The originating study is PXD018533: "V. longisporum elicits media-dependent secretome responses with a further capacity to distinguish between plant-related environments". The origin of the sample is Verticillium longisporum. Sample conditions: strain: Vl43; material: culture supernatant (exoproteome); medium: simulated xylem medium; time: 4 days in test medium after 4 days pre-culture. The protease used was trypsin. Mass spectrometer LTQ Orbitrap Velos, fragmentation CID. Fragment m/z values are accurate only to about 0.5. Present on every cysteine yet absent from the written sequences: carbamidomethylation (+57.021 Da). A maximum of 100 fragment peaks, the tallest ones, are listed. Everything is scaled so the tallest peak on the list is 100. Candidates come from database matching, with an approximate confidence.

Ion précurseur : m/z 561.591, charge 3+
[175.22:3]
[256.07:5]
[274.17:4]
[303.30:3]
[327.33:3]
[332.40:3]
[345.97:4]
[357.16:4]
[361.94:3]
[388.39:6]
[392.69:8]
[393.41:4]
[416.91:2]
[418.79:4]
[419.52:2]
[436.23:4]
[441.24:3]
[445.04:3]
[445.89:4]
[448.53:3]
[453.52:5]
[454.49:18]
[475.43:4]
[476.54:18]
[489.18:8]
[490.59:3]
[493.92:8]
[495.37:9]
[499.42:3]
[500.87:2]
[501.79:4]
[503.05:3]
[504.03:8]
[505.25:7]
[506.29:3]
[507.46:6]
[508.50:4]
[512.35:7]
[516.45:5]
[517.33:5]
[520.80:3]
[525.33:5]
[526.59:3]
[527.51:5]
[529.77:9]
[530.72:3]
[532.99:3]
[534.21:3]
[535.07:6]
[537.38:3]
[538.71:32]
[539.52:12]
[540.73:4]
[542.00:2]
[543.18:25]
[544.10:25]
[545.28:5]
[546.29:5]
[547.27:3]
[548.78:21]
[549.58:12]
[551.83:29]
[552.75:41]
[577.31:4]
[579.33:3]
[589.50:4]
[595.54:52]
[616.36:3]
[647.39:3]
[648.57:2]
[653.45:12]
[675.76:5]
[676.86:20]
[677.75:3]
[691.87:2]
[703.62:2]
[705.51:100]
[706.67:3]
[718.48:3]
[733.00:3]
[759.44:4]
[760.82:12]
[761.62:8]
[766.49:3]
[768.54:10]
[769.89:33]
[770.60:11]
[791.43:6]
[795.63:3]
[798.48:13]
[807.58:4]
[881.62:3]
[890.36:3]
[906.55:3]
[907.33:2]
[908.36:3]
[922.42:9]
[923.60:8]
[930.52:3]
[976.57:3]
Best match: SGEGYISVDGNEGDRK, probability 0.99
Mods: none | Calculated mass: 1681.7544 Da | Share of listed intensity explained: 34% | Cleavages seen: 9 of 15 | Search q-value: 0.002
What each peak is: 718.48 (y6); 495.37 (y9^2+); 538.71 (y10^2+); 595.54 (y11^2+); 676.86 (y12^2+); 705.51 (y13^2+); 769.89 (y14^2+); 798.48 (y15^2+); 274.17 (b3); 908.36 (b9); 529.77 (y10-18^2+)